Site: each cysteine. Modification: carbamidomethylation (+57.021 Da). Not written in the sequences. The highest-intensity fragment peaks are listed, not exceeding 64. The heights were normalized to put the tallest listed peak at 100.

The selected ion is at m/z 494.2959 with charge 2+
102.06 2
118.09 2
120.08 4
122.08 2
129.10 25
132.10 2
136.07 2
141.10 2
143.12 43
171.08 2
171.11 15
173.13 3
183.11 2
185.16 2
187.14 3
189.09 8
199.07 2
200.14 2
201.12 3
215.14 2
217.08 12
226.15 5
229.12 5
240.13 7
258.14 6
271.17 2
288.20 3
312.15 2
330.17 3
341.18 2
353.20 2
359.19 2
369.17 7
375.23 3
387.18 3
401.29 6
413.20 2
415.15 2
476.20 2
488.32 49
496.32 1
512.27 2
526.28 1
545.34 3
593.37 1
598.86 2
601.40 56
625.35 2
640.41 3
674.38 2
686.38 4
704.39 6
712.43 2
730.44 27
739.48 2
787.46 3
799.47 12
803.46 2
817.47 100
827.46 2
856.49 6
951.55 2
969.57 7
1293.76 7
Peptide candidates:
1. GLSEISLRL - 0.99
Precursor error: +1.2 ppm | Share of listed intensity explained: 76% | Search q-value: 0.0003 | Source protein: Dedicator of cytokinesis protein 11 (DOCK11, Q5JSL3) | Residues: 1791-1799 | Neutral mass: 986.577 Da
Peak assignments:
132.10 y1
288.20 y2
401.29 y3
488.32 y4
601.40 y5
730.44 y6
817.47 y7
171.11 b2
258.14 b3
387.18 b4
856.49 b8
271.17 y2-NH3
712.43 y6-H2O
799.47 y7-H2O
240.13 b3-H2O
369.17 b4-H2O
143.12 a2
359.19 a4
173.13 internal-LS-CO
183.11 internal-LS-H2O
189.09 internal-SE-CO
199.07 internal-SE-H2O
201.12 internal-LS
217.08 internal-SE
312.15 internal-LSE-H2O
330.17 internal-LSE
102.06 imm. E

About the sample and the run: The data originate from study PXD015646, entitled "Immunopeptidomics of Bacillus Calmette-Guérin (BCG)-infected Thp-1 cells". Sample details: organism: Homo sapiens infected with Mycobacterium bovis BCG; strain: THP-1; material: macrophage-like cells (PMA-differentiated); treatment: infection with BCG-GFP; extract: HLA class I-bound peptides (W6/32 immunoprecipitation); fraction: pooled odd HPLC fractions. No protease was used to prepare these peptides. Instrument used: Orbitrap Fusion Lumos.